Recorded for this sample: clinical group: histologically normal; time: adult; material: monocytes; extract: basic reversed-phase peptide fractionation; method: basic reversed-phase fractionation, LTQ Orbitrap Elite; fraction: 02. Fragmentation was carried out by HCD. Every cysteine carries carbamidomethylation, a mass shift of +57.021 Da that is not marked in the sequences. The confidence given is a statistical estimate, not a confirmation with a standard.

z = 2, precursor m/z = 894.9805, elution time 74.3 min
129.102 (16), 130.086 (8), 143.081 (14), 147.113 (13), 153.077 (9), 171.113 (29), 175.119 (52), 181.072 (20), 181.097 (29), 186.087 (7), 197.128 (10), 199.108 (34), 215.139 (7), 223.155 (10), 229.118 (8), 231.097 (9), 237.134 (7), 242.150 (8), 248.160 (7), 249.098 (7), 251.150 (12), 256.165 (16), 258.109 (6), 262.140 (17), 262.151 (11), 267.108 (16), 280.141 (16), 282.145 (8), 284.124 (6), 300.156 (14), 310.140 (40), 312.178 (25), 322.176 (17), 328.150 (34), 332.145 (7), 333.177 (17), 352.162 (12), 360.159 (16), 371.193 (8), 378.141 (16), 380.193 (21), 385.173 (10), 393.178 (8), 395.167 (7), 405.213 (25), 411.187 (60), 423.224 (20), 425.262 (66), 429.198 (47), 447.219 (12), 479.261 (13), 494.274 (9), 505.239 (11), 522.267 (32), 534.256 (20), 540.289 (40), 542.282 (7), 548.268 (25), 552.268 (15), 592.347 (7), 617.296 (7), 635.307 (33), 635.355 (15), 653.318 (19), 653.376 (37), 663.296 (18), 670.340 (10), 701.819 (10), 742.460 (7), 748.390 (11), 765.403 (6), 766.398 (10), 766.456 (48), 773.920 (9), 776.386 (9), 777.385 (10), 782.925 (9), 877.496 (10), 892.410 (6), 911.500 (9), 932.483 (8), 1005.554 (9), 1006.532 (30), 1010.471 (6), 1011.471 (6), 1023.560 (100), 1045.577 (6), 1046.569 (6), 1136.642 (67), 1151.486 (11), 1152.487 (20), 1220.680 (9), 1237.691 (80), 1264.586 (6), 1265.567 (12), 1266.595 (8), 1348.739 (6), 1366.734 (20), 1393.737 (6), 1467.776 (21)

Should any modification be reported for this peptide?
Yes, report cyclisation to pyroglutamate on the N-terminus.

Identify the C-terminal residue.
That is arginine (R).

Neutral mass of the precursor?
1787.946 Da, obtained as 2 × (m/z − 1.00728).

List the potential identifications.
[Gln->pyro-Glu]-QLPTETLQELLDLHR
Conf.: secure
Other candidates: none close

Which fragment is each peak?
internal PT-CO: 171.11
y1: 175.12
internal PT-H2O: 181.10
a2: 197.13
internal PT: 199.11
internal TL: 215.14
internal LH-CO: 223.16
internal LD: 229.12
internal TE: 231.10
internal LQ: 242.15
internal LH: 251.15
internal QE: 258.11
internal PTE-H2O: 310.14
y2: 312.18
b3: 322.18
internal PTE: 328.15
internal TET: 332.15
internal LQE: 371.19
b4-H2O: 405.21
b4: 423.22
y3: 425.26
internal PTET: 429.20
internal LDLH: 479.26
b5-H2O: 534.26
y4: 540.29
internal PTETL: 542.28
b5: 552.27
b6-H2O: 635.31
b6: 653.32
y5: 653.38
internal PTETLQ: 670.34
b7-H2O: 748.39
b7: 766.40
y6: 766.46
y13-H2O++: 773.92
y13++: 782.93
y7-H2O: 877.50
y8-H2O: 1005.55
y8-NH3: 1006.53
y8: 1023.56
y9: 1136.64
y10: 1237.69
y11: 1366.73
y12: 1467.78

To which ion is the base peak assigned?
The peak at m/z 1023.560 comes from y8, that is, the last 8 residues (QELLDLHR), charge 1+.

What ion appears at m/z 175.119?
m/z 175.119 is labelled y1, which refers to the last residue (R), charge 1+.

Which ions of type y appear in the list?
y1, y2, y3, y4, y5, y6, y8, y9, y10, y11, y12 and y13.

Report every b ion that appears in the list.
b3, b4, b5, b6 and b7.